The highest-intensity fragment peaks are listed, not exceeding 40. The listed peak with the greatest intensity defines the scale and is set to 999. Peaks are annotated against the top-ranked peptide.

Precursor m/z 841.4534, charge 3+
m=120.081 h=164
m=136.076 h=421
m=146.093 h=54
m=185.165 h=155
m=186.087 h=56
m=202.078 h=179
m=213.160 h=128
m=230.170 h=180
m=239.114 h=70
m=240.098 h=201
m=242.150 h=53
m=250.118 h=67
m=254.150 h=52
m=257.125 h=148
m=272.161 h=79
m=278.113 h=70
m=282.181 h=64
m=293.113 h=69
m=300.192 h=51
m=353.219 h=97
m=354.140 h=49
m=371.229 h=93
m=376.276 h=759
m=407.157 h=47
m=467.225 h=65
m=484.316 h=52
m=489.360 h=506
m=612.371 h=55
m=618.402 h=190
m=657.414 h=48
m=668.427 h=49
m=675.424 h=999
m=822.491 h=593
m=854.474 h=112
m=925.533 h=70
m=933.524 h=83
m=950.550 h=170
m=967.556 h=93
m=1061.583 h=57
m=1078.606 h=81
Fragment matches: immonium F 120.081; immonium Y 136.076; a2 185.165; internal AN 186.087; b2 213.160; intact tag 230.170; internal LQ 242.150; internal NY-CO 250.118; internal LSA-H2O 254.150; internal QQ 257.125; internal LSA 272.161; internal NY 278.113; b3-H2O 282.181; internal YE 293.113; b3 300.192; b4-H2O 353.219; b4 371.229; y1 376.276; internal NYE 407.157; b5 484.316; y2 489.360; b6 612.371; y3 618.402; y4-H2O 657.414; y4 675.424; y5 822.491; b8 854.474; y6-NH3 933.524; y6 950.550; b9 967.556; y7-NH3 1061.583; y7 1078.606
Leading candidate: VLSALQQNIANYEQQFGEIK(+229.16) [99%]
Modifications: a TMT 6/10/11-plex tag on K20 | Calculated monoisotopic mass: 2521.3379 Da | Precursor error: +0.2 ppm | Intensity explained: 89% | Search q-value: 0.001 | Order not shown by the fragments: V1-L2, Q7-N8, A10-E13

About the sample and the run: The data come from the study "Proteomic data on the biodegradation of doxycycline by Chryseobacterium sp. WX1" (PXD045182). Species: Chryseobacterium sp. P567. Experimental condition: strain: WX1; material: cells; time: 24 h; medium: doxycycline degradation medium. Proteolysis: trypsin. MS instrument: Orbitrap Exploris 480 | fragmentation: HCD.